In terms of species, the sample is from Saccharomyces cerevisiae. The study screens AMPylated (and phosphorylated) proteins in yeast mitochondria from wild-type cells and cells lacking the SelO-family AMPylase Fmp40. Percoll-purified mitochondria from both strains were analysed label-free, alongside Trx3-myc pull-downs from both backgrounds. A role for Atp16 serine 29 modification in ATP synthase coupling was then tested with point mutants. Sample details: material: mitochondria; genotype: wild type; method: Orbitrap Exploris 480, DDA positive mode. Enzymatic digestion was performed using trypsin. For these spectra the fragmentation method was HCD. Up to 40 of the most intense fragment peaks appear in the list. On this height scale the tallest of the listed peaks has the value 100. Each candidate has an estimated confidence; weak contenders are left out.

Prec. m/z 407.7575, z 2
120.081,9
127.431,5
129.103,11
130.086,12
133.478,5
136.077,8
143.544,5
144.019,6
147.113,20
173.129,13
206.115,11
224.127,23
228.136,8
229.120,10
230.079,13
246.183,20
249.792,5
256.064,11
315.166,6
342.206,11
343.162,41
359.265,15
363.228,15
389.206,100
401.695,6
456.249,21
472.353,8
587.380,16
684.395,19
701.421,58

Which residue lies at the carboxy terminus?
Lysine, i.e. K.

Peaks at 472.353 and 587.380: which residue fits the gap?
Taking the difference yields 115.027, in agreement with aspartate (D), residue mass 115.027.

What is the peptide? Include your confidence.
INDLLVK - almost certain

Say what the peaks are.
701.421 -> y6; 343.162 -> b3; 456.249 -> b4; 246.183 -> y2; 147.113 -> y1; 684.395 -> y6-NH3; 587.380 -> y5; 359.265 -> y3; 230.079 -> ND internal; 130.086 -> y1-NH3; 129.103 -> y1-H2O; 342.206 -> y6-H2O++; 229.120 -> DL internal; 228.136 -> b2; 472.353 -> y4; 315.166 -> a3

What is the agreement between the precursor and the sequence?
m/z calculated: 407.7553. Resulting error: +5.4 ppm.

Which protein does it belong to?
Dihydrolipoyllysine-residue acetyltransferase component of pyruvate dehydrogenase complex, mitochondrial (LAT1, P12695), residues 307 to 313; it is shared, with other genes numbering 1.

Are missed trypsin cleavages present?
No missed cleavages.